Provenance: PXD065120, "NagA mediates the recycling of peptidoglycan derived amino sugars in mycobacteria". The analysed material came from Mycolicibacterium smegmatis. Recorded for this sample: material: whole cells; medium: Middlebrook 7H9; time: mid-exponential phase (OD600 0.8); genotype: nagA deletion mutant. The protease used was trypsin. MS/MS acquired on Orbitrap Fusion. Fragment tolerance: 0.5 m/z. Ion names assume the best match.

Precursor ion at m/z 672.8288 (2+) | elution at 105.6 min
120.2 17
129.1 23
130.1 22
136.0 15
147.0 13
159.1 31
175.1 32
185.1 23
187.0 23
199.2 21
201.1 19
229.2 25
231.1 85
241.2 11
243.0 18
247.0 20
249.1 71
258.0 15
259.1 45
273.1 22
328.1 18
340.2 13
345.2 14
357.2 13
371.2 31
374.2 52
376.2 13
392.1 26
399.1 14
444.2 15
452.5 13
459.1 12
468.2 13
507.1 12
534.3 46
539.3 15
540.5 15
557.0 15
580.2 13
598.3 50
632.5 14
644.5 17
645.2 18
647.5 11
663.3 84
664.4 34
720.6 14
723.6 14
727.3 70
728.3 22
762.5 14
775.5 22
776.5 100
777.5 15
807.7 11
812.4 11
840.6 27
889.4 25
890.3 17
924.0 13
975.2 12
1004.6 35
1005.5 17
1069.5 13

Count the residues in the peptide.
Number of residues: 10.

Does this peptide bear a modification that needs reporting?
Yes, report oxidation on M9.

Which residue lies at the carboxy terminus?
Arginine (R).

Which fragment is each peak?
imm. F (120.2); imm. Y (136.0); y1 (175.1); a2 (249.1); b2-18 (259.1); b3-18 (374.2); b3 (392.1); y4-18 (580.2); y4 (598.3); y5 (727.3); y5+i (728.3); y6 (840.6)

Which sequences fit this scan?
EFDLLEYLM[Oxidation]R
Confidence: confident

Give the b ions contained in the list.
b3.

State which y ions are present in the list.
y1, y4, y5 and y6.